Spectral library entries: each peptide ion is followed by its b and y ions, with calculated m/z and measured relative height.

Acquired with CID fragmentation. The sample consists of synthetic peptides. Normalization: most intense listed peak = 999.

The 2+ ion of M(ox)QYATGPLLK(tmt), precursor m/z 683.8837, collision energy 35
(276.101,193) <b2>
(376.276,855) <y1>
(429.287,169) <y6(2+)>
(439.165,361) <b3>
(464.805,24) <y7(2+)>
(489.360,253) <y2>
(510.202,361) <b4>
(546.337,108) <y8(2+)>
(602.444,36) <y3>
(610.366,72) <y9(2+)>
(611.249,349) <b5>
(668.271,470) <b6>
(699.497,710) <y4>
(756.518,999) <y5>
(765.324,36) <b7>
(857.566,759) <y6>
(878.408,84) <b8>
(928.603,554) <y7>
(991.492,325) <b9>
(1091.666,301) <y8>

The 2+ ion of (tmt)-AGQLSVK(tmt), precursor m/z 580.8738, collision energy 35
(301.207,250) <b1>
(358.229,160) <b2>
(376.276,749) <y1>
(402.263,40) <y5(2+)>
(475.344,200) <y2>
(486.287,390) <b3>
(562.376,999) <y3>
(599.371,260) <b4>
(675.460,250) <y4>
(686.403,260) <b5>
(785.472,260) <b6>
(803.519,240) <y5>
(860.540,370) <y6>

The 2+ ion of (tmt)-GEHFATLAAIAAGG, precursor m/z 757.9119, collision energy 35
(493.269,50) <b7(2+)>
(528.787,350) <b8(2+)>
(530.293,10) <y7>
(550.298,40) <y12(2+)>
(553.293,10) <b3>
(564.306,709) <b9(2+)>
(620.848,719) <b10(2+)>
(643.377,10) <y8>
(656.367,999) <b11(2+)>
(691.885,400) <b12(2+)>
(700.362,30) <b4>
(720.396,170) <b13(2+)>
(771.399,20) <b5>
(872.446,20) <b6>
(985.530,30) <b7>
(1056.568,40) <b8>
(1127.605,40) <b9>
(1240.689,20) <b10>